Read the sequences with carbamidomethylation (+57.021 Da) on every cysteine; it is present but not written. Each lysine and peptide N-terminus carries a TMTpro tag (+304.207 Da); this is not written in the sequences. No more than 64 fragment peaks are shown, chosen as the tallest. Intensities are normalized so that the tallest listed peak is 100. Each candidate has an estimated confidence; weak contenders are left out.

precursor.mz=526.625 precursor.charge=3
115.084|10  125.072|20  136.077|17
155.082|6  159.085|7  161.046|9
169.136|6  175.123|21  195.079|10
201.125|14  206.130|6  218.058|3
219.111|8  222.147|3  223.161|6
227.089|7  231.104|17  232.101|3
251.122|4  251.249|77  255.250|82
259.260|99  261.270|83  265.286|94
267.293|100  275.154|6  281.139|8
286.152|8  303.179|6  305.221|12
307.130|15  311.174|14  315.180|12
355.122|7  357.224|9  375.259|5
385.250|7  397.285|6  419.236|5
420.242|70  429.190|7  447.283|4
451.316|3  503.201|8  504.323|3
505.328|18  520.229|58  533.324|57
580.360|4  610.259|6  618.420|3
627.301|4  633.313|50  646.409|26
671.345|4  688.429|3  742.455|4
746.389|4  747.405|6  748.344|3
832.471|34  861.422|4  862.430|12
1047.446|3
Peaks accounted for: 303.179 is y2+ +QR, 520.229 is y4+ +GC, 633.313 is y5+ +I, 746.389 is y6+ +L, 861.422 is y7+ +D, 420.242 is b1+ +D, 533.324 is b2+ +L, 646.409 is b3+ +L, 832.471 is b5+ +AD, 286.152 is y2-NH3+, 503.201 is y4-NH3+, 505.328 is a2+, 618.420 is a3+
Potential peptides:
* DLLADLIGCQR, firm
Modified residues: only the fixed ones; Backbone bonds with an ion: 8 of 10; Observed mass: 1576.853 Da

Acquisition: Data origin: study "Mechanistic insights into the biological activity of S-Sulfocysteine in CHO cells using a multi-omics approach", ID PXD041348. The material is from Cricetulus griseus. Recorded for this sample: run type: fraction series; strain: CHO-K1 GS; material: cells; extract: tryptic peptides, high pH reversed-phase fraction; fraction: fraction 3. The digest was prepared with trypsin. Recorded on timsTOF Pro.